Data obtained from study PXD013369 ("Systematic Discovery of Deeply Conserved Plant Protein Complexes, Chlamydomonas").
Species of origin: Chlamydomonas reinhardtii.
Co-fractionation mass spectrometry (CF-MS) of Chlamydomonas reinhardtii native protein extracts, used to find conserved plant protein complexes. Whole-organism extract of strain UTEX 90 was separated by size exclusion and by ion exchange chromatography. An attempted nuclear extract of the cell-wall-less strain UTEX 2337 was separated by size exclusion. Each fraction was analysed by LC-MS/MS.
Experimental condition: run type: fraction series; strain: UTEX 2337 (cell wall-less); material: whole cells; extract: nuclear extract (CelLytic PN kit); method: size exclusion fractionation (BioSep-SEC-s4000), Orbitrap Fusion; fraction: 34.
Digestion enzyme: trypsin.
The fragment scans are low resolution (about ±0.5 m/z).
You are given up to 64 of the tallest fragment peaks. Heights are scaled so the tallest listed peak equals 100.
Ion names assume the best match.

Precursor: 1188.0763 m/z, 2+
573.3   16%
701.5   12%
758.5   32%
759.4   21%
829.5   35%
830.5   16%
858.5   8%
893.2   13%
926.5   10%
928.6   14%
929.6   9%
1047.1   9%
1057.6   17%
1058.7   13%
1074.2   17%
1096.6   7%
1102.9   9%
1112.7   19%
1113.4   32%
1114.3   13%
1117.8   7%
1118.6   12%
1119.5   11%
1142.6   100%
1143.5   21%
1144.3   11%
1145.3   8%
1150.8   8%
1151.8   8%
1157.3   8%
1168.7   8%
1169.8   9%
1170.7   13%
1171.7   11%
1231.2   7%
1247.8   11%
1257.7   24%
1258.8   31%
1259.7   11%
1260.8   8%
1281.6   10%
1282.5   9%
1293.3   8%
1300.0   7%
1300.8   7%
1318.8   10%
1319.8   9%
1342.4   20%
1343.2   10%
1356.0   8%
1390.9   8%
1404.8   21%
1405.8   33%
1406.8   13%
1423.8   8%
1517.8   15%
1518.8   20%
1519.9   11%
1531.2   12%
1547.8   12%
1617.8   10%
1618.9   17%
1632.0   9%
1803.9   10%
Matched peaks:
mz,ion
573.3,y6
701.5,y8 +GA
758.5,y9 +G
829.5,y10 +A
928.6,y11 +V
1057.6,y12 +E
1257.7,y14 +AE
1404.8,y15 +F
1517.8,y16 +L
1074.2,y22^2+
858.5,b8
1118.6,b10 +LF
1318.8,b12 +AE
1617.8,b15 +EVA
1300.8,b12-H2O
1518.8,a14
929.6,y11 M+1
1058.7,y12 M+1
1319.8,b12 M+1
Proposed sequence: LDGQAMEILFAEEVAGGAGGGVQR
Estimated probability: 90%
Other candidates: -
Calculated mass: 2374.1587 Da
Matched intensity: 32%
Bond coverage: 10 of 23
Observed mass: 2374.138 Da
Residues whose order the peaks leave open: L1-D2, G3-I8, A11-E12, G17-A18, G19-R24